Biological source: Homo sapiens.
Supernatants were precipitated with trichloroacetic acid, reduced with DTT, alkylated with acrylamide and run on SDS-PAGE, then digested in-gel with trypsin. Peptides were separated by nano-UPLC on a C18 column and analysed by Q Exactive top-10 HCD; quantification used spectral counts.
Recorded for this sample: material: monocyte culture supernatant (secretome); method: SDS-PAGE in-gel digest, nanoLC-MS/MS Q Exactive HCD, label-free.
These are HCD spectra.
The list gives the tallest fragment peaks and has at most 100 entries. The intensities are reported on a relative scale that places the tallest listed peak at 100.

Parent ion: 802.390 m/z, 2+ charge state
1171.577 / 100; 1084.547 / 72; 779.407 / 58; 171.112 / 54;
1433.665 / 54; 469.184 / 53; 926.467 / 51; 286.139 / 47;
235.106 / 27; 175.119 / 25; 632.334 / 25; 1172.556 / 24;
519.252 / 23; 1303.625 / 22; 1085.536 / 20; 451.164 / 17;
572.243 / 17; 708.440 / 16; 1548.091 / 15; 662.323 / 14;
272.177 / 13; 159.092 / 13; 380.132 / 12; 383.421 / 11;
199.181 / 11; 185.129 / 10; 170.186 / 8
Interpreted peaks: {"1171.577": "y10", "1084.547": "y9", "779.407": "y6", "171.112": "b2", "1433.665": "y12", "926.467": "y7", "286.139": "b3", "235.106": "int. FS", "175.119": "y1", "632.334": "y5", "519.252": "y4", "1085.536": "b10"}
Ranking: {"AVDFSGTFFINTER": "firm"}
Calculated mass: 1602.7678 Da | Bond coverage: 9 of 13 | Precursor neutral mass: 1602.765 Da